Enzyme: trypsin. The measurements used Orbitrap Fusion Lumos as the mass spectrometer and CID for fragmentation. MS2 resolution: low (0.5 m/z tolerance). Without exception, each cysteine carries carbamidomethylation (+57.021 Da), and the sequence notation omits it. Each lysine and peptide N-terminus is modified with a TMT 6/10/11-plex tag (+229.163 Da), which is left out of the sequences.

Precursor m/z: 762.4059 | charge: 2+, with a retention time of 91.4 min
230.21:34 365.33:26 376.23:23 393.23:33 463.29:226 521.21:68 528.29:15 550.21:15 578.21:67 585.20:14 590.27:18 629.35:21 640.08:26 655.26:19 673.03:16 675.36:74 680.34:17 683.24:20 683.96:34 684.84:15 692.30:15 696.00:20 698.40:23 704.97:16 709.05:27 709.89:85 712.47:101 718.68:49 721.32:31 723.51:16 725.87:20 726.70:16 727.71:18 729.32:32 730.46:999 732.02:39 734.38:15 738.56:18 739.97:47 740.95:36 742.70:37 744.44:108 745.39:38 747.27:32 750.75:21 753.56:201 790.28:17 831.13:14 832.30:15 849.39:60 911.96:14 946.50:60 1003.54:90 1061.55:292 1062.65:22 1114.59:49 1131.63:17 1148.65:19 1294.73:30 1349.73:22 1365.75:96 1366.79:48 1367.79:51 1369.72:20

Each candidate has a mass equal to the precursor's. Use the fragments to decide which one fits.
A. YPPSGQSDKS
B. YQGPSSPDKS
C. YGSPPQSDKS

B
For the b and y ions, the match counts are 7 for A, 11 for B and 7 for C.

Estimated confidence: high, 99%
Peak assignments: a1 = 365.33, b1 = 393.23, y2 = 463.29, b2 = 521.21, b9^2+ = 709.89, b5-H2O or y5-H2O = 744.44, precursor-H2O^2+ = 753.56, y8 = 1003.54, b8 = 1061.55, b8 iso1 = 1062.65, y9-NH3 = 1114.59